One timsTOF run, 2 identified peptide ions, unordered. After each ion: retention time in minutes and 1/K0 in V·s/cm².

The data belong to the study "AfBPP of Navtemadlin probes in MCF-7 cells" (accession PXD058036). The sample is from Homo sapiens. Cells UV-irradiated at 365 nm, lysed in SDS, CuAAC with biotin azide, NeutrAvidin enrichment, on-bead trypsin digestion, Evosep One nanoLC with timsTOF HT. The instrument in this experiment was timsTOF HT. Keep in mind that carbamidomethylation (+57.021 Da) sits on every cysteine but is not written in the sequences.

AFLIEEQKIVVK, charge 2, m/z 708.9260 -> 1/K0 1.014, RT 12.1 min
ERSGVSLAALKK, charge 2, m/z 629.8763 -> 1/K0 0.905, RT 6.6 min